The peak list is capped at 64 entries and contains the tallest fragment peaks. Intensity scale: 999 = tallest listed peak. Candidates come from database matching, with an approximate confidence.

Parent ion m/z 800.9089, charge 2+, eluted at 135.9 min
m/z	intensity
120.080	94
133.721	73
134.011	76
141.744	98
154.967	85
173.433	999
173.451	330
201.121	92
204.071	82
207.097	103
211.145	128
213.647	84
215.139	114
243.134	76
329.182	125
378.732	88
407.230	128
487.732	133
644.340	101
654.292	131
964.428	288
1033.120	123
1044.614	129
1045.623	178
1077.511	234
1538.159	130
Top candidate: ELAPLLYFSC[Carbamidomethyl]PYK (0.90)
Chemical formula: C77H113N15O20S
Theoretical neutral mass: 1599.8007 Da
Matched intensity: 25%
Bond coverage: 5 of 12
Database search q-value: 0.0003
Residues the ladder does not order: E1-L2, A3-L5, Y7-F8, S9-C10, P11-K13
Fragment annotation: imm(F) (120.080); a2 (215.139); b2 (243.134); y3 (407.230); y5 (654.292); y7 (964.428); y8 (1077.511)

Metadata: The origin of the sample is Mus musculus. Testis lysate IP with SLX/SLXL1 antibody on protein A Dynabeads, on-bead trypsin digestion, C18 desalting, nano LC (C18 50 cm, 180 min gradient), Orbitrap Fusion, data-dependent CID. Sample details: material: testis lysate; treatment: SLX/SLXL1 antibody immunoprecipitation. Enzymatic digestion was performed using trypsin. Fragmentation by HCD.